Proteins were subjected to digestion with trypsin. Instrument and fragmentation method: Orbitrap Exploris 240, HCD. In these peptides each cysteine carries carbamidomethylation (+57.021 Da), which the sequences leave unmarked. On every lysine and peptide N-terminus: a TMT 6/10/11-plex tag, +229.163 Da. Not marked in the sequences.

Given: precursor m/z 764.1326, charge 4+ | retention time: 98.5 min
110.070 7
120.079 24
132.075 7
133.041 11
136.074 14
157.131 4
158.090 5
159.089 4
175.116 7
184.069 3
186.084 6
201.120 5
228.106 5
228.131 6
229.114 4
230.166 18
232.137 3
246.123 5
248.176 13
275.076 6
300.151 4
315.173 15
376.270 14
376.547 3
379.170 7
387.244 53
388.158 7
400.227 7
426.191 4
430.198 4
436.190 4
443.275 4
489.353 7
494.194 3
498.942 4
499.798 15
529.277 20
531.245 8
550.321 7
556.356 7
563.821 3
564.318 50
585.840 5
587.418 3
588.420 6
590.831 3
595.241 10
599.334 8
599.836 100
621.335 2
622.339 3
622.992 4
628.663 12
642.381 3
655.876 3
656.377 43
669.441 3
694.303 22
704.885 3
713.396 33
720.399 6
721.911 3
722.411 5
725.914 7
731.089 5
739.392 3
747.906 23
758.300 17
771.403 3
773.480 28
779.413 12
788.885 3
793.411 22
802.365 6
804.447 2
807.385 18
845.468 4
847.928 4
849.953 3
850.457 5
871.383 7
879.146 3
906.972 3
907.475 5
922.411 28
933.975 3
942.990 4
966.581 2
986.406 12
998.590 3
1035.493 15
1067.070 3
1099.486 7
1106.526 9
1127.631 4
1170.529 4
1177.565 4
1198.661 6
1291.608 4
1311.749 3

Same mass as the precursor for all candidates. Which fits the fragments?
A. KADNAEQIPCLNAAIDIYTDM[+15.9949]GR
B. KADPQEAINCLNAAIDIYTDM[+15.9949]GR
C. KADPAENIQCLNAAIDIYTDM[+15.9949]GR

B (KADPQEAINCLNAAIDIYTDM[+15.9949]GR). Looking at matched b and y ions, we get 16 for A, 24 for B and 16 for C.

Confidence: 99%
Explained peaks:
133.041,imm. C(cam)
136.074,imm. Y
158.090,y1-NH3
175.116,y1
186.084,NA internal
201.120,ID-CO internal
228.131,IN internal
229.114,ID internal
230.166,intact tag
232.137,y2
275.076,NC internal
300.151,AID internal
315.173,y3-CH4SO
379.170,y3
387.244,b3²⁺
388.158,INC internal
426.191,PQEA internal
430.198,y4-CH4SO
494.194,y4
499.798,b5²⁺
531.245,y5-CH4SO
564.318,b6²⁺
587.418,b1
590.831,b7-H2O²⁺
595.241,y5
599.836,b7²⁺
656.377,b8²⁺
694.303,y6-CH4SO
704.885,b9-NH3²⁺
713.396,b9²⁺
758.300,y6
773.480,b3
793.411,b10²⁺
807.385,y7-CH4SO
849.953,b11²⁺
850.457,b11²⁺+i
871.383,y7
906.972,b12²⁺
907.475,b12²⁺+i
922.411,y8-CH4SO
933.975,b13-NH3²⁺
986.406,y8
998.590,b5
1035.493,y9-CH4SO
1099.486,y9
1106.526,y10-CH4SO
1127.631,b6
1170.529,y10
1177.565,y11-CH4SO
1198.661,b7
1291.608,y12-CH4SO
1311.749,b8